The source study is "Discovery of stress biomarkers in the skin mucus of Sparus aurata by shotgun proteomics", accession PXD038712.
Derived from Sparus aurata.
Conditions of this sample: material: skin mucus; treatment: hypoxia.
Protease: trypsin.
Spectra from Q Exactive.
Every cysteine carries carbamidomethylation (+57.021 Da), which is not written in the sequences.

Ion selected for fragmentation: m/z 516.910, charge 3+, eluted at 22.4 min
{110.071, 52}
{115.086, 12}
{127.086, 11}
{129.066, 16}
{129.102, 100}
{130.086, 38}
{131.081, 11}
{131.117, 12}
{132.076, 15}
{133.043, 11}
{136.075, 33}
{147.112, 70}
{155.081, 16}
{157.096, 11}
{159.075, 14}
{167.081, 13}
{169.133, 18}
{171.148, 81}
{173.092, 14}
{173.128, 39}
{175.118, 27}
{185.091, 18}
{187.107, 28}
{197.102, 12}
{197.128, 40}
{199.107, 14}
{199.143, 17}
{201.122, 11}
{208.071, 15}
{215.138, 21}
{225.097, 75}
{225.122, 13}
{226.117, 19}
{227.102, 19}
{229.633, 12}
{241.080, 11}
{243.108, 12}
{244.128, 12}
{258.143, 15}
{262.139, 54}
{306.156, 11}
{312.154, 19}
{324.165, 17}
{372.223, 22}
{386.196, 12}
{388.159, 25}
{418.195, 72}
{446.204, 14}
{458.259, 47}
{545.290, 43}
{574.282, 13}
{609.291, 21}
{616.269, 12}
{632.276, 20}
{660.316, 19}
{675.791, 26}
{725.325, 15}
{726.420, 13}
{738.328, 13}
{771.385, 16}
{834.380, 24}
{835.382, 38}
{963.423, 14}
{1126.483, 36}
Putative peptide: VVSHYESSDSPVDK
Certainty: near certain, 99%
Alternative assignments: -
Modifications: none; Molecular formula: C66H101N17O26; Intensity explained: 49%; Bond coverage: 11 of 13; From protein: Sesquipedalian (LOC115571006, A0A671YKD7); Taxon: Sparus aurata; Measured neutral mass: 1547.708 Da; Order taken from the database: P11-V12
Identified fragments:
| m/z | ion |
|---|---|
| 110.071 | imm(H) |
| 129.102 | y1-H2O |
| 130.086 | y1-NH3 |
| 136.075 | imm(Y) |
| 147.112 | y1 |
| 171.148 | a2 |
| 199.143 | b2 |
| 229.633 | y4^2+ |
| 244.128 | y2-H2O |
| 262.139 | y2 |
| 306.156 | int VSH-H2O |
| 312.154 | int PVD |
| 324.165 | int VSH |
| 388.159 | int SHY |
| 458.259 | y4 |
| 545.290 | y5 |
| 632.276 | y11^2+ |
| 660.316 | y6 |
| 675.791 | y12^2+ |
| 725.325 | y13^2+ |
| 834.380 | y8 |
| 963.423 | y9 |
| 1126.483 | y10 |